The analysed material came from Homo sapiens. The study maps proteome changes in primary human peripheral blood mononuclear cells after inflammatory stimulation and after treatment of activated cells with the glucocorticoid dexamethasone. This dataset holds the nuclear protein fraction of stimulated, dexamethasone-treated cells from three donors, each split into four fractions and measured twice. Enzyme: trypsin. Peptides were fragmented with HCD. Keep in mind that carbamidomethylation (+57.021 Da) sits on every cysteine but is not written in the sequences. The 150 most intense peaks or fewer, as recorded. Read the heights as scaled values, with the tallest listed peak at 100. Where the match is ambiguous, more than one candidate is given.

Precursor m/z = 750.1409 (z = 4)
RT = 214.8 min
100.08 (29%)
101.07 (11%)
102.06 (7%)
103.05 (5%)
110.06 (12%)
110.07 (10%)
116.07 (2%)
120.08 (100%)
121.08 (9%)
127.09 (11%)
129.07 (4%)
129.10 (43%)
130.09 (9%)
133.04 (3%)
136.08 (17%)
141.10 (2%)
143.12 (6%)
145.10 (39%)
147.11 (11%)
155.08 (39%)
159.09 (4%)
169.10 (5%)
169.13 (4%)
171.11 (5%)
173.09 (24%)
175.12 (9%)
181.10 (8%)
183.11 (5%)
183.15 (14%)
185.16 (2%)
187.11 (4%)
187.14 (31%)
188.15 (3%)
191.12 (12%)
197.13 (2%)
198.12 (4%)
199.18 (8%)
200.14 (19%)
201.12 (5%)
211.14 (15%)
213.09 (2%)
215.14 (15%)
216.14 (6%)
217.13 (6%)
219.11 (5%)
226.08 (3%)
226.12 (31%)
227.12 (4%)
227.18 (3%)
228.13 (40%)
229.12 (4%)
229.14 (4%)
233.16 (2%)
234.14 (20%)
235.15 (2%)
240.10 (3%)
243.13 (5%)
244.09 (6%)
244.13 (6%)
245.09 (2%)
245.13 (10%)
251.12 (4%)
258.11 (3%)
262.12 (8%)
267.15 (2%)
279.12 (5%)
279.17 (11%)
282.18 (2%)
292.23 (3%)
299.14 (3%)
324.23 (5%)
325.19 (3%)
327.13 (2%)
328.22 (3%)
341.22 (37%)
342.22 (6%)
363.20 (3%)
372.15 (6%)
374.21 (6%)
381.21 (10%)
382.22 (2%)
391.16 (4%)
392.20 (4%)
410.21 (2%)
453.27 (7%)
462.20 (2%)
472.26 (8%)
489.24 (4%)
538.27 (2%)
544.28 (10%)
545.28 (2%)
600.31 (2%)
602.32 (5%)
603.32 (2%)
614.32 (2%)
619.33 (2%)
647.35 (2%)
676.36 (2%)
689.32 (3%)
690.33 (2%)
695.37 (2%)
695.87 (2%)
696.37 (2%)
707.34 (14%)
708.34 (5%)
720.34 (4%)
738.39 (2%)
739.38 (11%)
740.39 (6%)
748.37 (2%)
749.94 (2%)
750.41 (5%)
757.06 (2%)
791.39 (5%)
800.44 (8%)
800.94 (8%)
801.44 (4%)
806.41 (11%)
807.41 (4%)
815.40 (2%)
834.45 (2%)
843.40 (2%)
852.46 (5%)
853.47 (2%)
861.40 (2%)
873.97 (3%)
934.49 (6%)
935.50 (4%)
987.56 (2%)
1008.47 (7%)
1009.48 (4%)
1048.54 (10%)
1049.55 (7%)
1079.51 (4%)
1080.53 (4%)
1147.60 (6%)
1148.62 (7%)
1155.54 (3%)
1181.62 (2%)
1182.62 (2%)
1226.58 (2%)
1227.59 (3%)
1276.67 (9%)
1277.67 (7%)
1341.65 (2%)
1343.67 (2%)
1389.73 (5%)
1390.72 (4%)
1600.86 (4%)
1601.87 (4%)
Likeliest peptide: ATAFNEQVDKFFPLIEVNKVYYFSK
How sure: 99%
Error: +0.7 ppm
Backbone bonds with an ion: 18 of 24
Taxon: Homo sapiens
Order not fixed by the main ion series: A1-T2, F4-E6, Q7-V8, D9-F11
Peak annotations: 147.11 (y1 +K), 234.14 (y2 +S), 381.21 (y3 +F), 544.28 (y4 +Y), 707.34 (y5 +Y), 806.41 (y6 +V), 934.49 (y7 +K), 1048.54 (y8 +N), 1147.60 (y9 +V), 1276.67 (y10 +E), 1389.73 (y11 +I), 695.37 (y11^2), 800.44 (y13^2 +PL), 873.97 (y14^2 +F), 1182.62 (y19^2), 173.09 (b2 +AT), 244.13 (b3 +A), 861.40 (b8), 748.37 (b13^2), 129.10 (y1-H2O), 130.09 (y1-NH3), 363.20 (y3-H2O), 689.32 (y5-H2O), 155.08 (b2-H2O), 226.12 (b3-H2O), 843.40 (b8-H2O), 145.10 (a2), 216.14 (a3), 183.15 (internal-PL-CO), 191.12 (internal-AF-CO), 199.18 (internal-LI-CO), 200.14 (internal-QV-CO), 201.12 (internal-EV-CO), 211.14 (internal-PL), 215.14 (internal-IE-CO), 217.13 (internal-FP-CO), 219.11 (internal-AF), 226.08 (internal-NE-H2O), 227.18 (internal-LI), 228.13 (internal-QV), 229.12 (internal-EV), 240.10 (internal-EQ-H2O), 243.13 (internal-IE), 244.09 (internal-NE), 245.13 (internal-FP), 258.11 (internal-EQ), 262.12 (internal-FN), 299.14 (internal-YY-CO), 324.23 (internal-PLI), 327.13 (internal-YY), 372.15 (internal-NEQ), 391.16 (internal-FNE), 392.20 (internal-FFP), 453.27 (internal-PLIE), 462.20 (internal-AFNE), 101.07 (imm. Q), 102.06 (imm. E), 120.08 (imm. F), 136.08 (imm. Y), 121.08 (imm. F isotope), 227.12 (b3-H2O isotope), 229.14 (internal-QV isotope), 245.09 (internal-NE isotope), 382.22 (y3 isotope), 545.28 (y4 isotope), 695.87 (y11^2 isotope), 696.37 (y11^2 2nd isotope), 708.34 (y5 isotope), 807.41 (y6 isotope), 935.50 (y7 isotope), 1277.67 (y10 isotope)